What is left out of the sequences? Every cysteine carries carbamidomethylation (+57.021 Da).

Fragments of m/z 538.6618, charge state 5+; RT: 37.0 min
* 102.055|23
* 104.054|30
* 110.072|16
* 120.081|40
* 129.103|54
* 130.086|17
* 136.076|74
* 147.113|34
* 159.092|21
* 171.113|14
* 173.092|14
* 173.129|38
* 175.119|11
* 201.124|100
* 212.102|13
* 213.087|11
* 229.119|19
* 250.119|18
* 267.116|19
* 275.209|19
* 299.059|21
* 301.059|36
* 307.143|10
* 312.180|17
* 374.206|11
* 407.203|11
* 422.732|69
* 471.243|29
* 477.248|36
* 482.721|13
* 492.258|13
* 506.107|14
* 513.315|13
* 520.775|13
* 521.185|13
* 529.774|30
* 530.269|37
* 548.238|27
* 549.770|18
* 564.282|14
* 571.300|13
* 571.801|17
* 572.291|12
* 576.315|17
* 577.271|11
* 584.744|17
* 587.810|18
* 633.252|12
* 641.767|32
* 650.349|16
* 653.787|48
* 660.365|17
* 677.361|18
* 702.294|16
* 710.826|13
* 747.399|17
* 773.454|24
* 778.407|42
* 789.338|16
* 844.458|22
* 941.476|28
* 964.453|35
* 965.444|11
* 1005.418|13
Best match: MYSHPLHNDPNLETVYTLCEKK
Confidence: fairly high, 90%
Formula: C118H181N31O37S2; Theoretical neutral mass: 2688.2676 Da; Mass error: +1.9 ppm; Intensity explained: 36%; Cleavages seen: 10 of 21; Species: Homo sapiens; Neutral mass: 2688.273 Da
Fragment matches: 102.06 Imm-E, 104.05 Imm-M, 110.07 Imm-H, 129.10 y1-H2O, 130.09 y1-NH3, 136.08 Imm-Y, 147.11 y1, 267.12 a2, 275.21 y2, 471.24 y7^2+, 520.78 y8^2+, 548.24 b9^2+, 564.28 y4, 571.30 y9^2+, 571.80 y9^2+ iso1, 577.27 internal PLHND, 653.79 b11^2+, 677.36 y5, 778.41 y6, 941.48 y7

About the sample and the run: Source species: Homo sapiens. Recorded for this sample: strain: HEK293T; medium: DMEM with 10% fetal calf serum and 2 mM glutamine; method: Q Exactive, HCD, label-free. Protein cleavage by trypsin. The technique used to fragment the peptides was HCD.